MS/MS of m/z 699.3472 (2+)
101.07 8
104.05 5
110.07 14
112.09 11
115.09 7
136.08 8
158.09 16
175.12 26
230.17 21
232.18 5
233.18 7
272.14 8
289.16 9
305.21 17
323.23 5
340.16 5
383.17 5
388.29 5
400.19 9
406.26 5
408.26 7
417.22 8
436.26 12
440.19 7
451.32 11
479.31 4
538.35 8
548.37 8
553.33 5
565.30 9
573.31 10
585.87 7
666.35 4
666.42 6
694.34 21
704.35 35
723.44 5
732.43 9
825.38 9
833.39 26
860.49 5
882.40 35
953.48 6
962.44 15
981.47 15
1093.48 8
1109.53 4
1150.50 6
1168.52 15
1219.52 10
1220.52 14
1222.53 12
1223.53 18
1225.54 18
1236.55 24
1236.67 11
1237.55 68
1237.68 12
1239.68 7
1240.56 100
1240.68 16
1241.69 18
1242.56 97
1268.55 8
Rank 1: (tmtpro)-MEEMGVQGGR, probability 99%
Mods: a TMTpro tag on the N-terminus; Elemental formula: C50[13C]7H97N15[15N]2O19S2; Theoretical neutral mass: 1396.6764 Da; Mass error: +2.5 ppm; Cleavages seen: 8 of 9; Source protein: Protein CASC3 (CASC3, O15234); Position in protein: 509-518; Taxon: Homo sapiens; Measured neutral mass: 1396.680 Da; Stretches of unproven order: none
Peak labels:
101.07	immonium Q
104.05	immonium M
112.09	immonium R-17
158.09	y1-17
175.12	y1
272.14	y3-17
289.16	y3
305.21	whole tag
400.19	y4-17
408.26	a1
417.22	y4
436.26	b1
565.30	b2
573.31	y6
666.35	a3
694.34	b3
704.35	y7
825.38	b4
833.39	y8
882.40	b5
953.48	a6
962.44	y9
981.47	b6
1109.53	b7

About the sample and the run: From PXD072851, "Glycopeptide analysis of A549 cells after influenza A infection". Cells lysed in strong lysis buffer, trypsin digestion, TMT labelling, glycopeptide enrichment with phenylboronic acid beads (glyco proteome), off-line pre-fractionation, nano-LC-MS/MS on Orbitrap (Q Exactive Plus / Exploris 480). Sample conditions: organism: Homo sapiens; influenza A virus; strain: A549; material: cells; fraction: F14. Digestion of the proteins employed trypsin. Method used for fragmentation: HCD.